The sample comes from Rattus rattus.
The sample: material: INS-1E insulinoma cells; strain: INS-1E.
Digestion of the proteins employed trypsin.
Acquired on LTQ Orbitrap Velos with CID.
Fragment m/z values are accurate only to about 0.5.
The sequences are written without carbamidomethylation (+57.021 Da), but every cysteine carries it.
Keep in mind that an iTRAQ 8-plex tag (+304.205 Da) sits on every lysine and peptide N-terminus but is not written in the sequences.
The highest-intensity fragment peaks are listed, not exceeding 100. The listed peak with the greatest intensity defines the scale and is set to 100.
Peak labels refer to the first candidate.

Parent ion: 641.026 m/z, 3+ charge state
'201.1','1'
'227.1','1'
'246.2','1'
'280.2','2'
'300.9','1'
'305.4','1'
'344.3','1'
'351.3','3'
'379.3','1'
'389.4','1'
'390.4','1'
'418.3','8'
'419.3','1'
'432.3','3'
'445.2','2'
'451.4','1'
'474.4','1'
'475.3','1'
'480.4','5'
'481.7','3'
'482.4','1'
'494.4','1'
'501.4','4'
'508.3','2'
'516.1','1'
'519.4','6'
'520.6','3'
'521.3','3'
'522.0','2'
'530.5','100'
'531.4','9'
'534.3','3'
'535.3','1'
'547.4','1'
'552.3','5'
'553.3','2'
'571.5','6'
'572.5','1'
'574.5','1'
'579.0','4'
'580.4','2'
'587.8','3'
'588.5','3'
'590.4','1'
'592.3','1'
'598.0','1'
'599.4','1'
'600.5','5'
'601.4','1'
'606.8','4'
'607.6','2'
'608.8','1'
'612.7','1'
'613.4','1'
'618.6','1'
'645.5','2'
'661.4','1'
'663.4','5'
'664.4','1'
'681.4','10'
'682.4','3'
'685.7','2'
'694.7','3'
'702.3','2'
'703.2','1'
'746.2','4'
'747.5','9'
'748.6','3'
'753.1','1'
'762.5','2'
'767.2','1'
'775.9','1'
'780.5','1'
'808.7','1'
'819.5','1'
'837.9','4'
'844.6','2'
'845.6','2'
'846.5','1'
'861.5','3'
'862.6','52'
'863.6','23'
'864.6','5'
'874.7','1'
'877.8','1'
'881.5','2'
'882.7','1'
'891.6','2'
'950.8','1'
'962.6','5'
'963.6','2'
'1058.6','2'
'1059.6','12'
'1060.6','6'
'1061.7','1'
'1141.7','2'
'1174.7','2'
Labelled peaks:
y4	552.3
y5	681.4
y7(2+)	432.3
y8	962.6
y8(2+)	481.7
y9	1059.6
y9(2+)	530.5
y10(2+)	587.8
b1	418.3
b2	519.4
b4	747.5
b5	862.6
b8(2+)	571.5
y4-H2O	534.3
y5-H2O	663.4
y6-H2O	762.5
b2-H2O	501.4
b3-H2O	600.5
b1 13C	419.3
y4-H2O 13C	535.3
y4 13C	553.3
b3-H2O 13C	601.4
y5-H2O 13C	664.4
y5 13C	682.4
b4 13C	748.6
y8 13C	963.6
y9 13C	1060.6
Putative IDs:
- LTVEDPVT(-18.01)VEYITR (90%)
Modified residues: dehydration on T8
Calculated monoisotopic mass: 1920.0511 Da
Matched intensity: 63%
Bonds covered: 9 of 13
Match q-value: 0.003
Precursor neutral mass: 1920.056 Da
Residues the ladder does not order: V3-E4, Y11-R14